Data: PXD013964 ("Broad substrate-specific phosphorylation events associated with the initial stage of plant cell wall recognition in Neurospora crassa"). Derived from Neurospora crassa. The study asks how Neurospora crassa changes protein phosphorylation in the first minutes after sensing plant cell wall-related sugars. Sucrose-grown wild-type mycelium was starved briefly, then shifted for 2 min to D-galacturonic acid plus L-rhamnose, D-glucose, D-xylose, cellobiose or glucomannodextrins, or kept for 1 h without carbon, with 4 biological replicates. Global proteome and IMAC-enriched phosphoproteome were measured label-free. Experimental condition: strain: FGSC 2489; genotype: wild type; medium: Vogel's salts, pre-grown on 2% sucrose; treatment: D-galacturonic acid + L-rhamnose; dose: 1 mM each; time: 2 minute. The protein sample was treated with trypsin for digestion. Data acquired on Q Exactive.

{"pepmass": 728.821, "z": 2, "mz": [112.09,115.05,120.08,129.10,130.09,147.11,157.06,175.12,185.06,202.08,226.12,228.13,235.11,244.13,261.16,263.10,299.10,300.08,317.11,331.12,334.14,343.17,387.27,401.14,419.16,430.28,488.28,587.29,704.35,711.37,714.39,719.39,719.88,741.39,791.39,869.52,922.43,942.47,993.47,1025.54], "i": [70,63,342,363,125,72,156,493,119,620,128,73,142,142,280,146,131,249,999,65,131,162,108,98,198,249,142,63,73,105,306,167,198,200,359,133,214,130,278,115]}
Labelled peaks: 147.11: y_1 +K; 261.16: y_2 +N; 488.28: y_4 +NL; 704.35: y_6 +SE; 791.39: y_7 +S; 922.43: y_8 +M; 993.47: y_9 +A; 202.08: b_2 +SN; 317.11: b_3 +D; 129.10: y_1-H2O; 130.09: y_1-NH3; 244.13: y_2-NH3; 185.06: b_2-NH3; 299.10: b_3-H2O; 300.08: b_3-NH3; 228.13: int(NL); 235.11: int(DF-CO); 263.10: int(DF); 331.12: int(SEN); 334.14: int(DFA); 120.08: Imm-F
Putative peptide: SNDFAMSSENLNK
Probability correct: 99%
PTMs: none
Calculated monoisotopic mass: 1455.6300 Da
Explained intensity: 62%
Backbone bonds with an ion: 9 of 12
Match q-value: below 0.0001
Precursor neutral mass: 1455.627 Da
Residues whose order the peaks leave open: S1-N2, S8-E9, N10-L11